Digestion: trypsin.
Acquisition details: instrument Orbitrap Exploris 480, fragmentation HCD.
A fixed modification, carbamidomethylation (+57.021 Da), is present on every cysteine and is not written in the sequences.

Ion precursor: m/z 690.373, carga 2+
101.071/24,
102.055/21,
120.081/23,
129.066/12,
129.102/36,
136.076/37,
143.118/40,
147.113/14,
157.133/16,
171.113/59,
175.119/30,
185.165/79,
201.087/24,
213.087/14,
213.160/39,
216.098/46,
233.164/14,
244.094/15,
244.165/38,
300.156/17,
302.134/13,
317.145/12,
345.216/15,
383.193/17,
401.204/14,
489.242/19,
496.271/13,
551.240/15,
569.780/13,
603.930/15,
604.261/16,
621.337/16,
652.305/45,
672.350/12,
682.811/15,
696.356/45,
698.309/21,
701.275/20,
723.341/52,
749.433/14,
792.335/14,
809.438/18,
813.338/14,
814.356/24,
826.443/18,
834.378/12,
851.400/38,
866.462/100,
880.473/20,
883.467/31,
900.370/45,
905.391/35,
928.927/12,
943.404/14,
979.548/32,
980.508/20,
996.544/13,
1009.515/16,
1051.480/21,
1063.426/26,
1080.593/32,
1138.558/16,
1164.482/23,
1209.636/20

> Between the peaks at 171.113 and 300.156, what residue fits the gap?
Gap 129.043: glutamate (E), residue mass 129.043.

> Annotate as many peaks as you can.
147.113 y1+ +K, 244.165 y2+ +P, 345.216 y3+ +T, 696.356 y6+ +STY, 809.438 y7+ +I, 866.462 y8+ +G, 979.548 y9+ +L, 1080.593 y10+ +T, 1209.636 y11+ +E, 171.113 b2+ +VA, 300.156 b3+ +E, 401.204 b4+ +T, 129.102 y1-H2O+, 383.193 b4-H2O+, 496.271 b5-H2O+, 143.118 a2+, 302.134 int. AET, 102.055 imm. E, 136.076 imm. Y

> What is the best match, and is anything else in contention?
VAETLGISTYTPK, confident, 99%
Further peaks fit a co-eluting peptide: TNTYSDFGMMGR [z=2] - 175.119 y1+, 216.098 b2+, 317.145 b3+, 551.240 y5+, 698.309 y6+, 813.338 y7+, 900.370 y8+, 1164.482 y10+